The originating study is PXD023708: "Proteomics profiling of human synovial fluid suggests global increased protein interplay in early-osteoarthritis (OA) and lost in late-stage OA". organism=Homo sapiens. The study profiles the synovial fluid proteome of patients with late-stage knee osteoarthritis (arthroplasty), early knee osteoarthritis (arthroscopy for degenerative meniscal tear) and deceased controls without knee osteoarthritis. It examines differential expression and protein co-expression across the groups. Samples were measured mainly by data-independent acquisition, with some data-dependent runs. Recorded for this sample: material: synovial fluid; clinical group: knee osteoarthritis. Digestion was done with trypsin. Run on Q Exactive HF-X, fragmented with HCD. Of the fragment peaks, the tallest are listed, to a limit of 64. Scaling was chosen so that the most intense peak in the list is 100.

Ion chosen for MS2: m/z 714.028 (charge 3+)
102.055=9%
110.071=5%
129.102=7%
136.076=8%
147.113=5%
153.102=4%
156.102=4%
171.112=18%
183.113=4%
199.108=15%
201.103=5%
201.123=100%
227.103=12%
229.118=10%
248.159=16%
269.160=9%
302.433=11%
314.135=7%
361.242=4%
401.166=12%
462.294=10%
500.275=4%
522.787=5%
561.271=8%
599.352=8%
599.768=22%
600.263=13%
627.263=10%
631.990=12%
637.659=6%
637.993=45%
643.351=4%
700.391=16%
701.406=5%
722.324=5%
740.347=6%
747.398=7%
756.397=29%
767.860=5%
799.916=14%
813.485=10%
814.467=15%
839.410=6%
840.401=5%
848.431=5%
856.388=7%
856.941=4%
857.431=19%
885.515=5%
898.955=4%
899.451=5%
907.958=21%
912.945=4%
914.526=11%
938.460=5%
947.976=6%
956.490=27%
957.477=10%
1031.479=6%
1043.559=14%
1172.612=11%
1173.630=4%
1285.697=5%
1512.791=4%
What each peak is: 102.06 = immonium E, 110.07 = immonium H, 129.10 = y1-H2O, 147.11 = y1, 171.11 = int(PT-CO), 199.11 = int(PT), 201.12 = a2, 227.10 = int(PE), 229.12 = b2, 248.16 = y2, 314.14 = int(PTN(deam)), 361.24 = y3, 401.17 = int(PTN(deam)S), 462.29 = y4, 599.35 = y5, 627.26 = int(PTN(deam)SPE), 637.99 = y17+++, 643.35 = y11++, 700.39 = y6, 747.40 = y13-H2O++, 756.40 = y13++, 799.92 = y14++, 813.49 = y7, 848.43 = y15-H2O++, 857.43 = y15++, 898.96 = y16-H2O++, 899.45 = y16-NH3++, 907.96 = y16++, 914.53 = y8, 938.46 = b17-NH3++, 947.98 = y17-NH3++, 956.49 = y17++, 1043.56 = y9, 1172.61 = y10, 1285.70 = y11
Candidates, best first:
  DIPTN(deam)SPELEETLTHTITK, high, 98%
Backbone bonds with an ion: 16 of 18
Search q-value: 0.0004
Source protein: Kininogen-1 (KNG1, P01042)
Residues: 270-288
Measured neutral mass: 2139.062 Da
Residues the ladder does not order: D1-I2, P7-E8